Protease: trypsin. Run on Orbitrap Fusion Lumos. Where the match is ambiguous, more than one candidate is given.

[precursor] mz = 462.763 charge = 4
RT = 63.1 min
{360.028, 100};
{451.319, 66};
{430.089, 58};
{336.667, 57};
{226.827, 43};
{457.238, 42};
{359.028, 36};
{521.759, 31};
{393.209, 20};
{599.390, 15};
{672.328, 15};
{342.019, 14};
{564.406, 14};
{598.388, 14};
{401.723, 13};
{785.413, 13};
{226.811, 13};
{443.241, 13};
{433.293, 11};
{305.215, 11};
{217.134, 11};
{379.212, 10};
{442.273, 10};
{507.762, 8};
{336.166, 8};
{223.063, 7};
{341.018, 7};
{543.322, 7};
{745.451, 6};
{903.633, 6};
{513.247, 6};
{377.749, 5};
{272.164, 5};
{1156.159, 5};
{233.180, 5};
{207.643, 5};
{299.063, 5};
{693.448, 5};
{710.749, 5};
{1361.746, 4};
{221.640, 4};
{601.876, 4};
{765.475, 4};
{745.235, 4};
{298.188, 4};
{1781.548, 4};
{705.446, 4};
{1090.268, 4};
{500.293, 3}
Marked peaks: y1 +K[+304.2071] = 451.319, y2 +L = 564.406, y3 +E = 693.448, b1 +[+304.2071]-H = 442.273, b1^2 = 221.640, b3 +DD = 672.328, b3^2 = 336.667, b4 +L = 785.413, b4^2 = 393.209, b5^2 +Q = 457.238, b6^2 +E = 521.759, b6-17^2 = 513.247, whole tag = 305.215
Potential peptides: {"[+304.2071]-HDDLQELELK[+304.2071]": "99%"}
Chemical formula: C69[13C]14H136N16[15N]4O26
Calculated monoisotopic mass: 1847.0286 Da
Bonds covered: 8 of 9
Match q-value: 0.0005
Residues the ladder does not order: none